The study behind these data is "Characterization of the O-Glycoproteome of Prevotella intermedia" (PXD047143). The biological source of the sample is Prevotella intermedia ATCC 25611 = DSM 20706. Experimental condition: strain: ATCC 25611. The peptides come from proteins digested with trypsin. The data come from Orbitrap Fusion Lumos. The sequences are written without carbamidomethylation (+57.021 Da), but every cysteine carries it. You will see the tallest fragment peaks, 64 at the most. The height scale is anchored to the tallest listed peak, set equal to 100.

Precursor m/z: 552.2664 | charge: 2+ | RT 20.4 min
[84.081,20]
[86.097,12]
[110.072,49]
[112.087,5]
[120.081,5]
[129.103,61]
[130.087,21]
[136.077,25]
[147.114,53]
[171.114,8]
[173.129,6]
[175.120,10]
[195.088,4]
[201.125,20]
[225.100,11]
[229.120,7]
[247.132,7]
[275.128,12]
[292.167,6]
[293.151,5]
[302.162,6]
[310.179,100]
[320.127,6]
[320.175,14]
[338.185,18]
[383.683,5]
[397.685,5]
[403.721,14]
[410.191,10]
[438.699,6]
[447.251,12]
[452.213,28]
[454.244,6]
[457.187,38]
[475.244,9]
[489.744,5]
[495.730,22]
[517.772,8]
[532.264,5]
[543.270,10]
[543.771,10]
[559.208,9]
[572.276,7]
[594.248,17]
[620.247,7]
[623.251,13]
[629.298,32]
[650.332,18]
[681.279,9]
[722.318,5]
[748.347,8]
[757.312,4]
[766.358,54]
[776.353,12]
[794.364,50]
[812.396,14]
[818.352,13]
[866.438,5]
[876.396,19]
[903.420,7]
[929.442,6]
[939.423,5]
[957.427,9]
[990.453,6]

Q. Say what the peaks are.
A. 147.114 = y1 +K; 310.179 = y2 +Y; 572.276 = y4 +FD; 629.298 = y5 +G; 766.358 = y6 +H; 383.683 = y6²⁺; 903.420 = y7 +H; 452.213 = y7²⁺; 990.453 = y8 +S; 495.730 = y8²⁺; 201.125 = b2 +LS; 338.185 = b3 +H; 475.244 = b4 +H; 532.264 = b5 +G; 794.364 = b7 +FD; 397.685 = b7²⁺; 957.427 = b8 +Y; 129.103 = y1-H2O; 130.087 = y1-NH3; 292.167 = y2-H2O; 293.151 = y2-NH3; 748.347 = y6-H2O; 320.175 = b3-H2O; 229.120 = b4-H2O²⁺; 776.353 = b7-H2O; 939.423 = b8-H2O; 173.129 = a2; 447.251 = a4; 543.270 = p-H2O²⁺; 195.088 = internal-HG; 225.100 = internal-SH; 247.132 = internal-HH-CO; 275.128 = internal-HH; 320.127 = internal-GFD; 457.187 = internal-HGFD; 84.081 = imm K-NH3; 86.097 = imm L/I; 110.072 = imm H; 120.081 = imm F; 136.077 = imm Y; 543.771 = p-H2O²⁺ iso1

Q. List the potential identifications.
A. LSHHGFDYK
Certainty: almost certain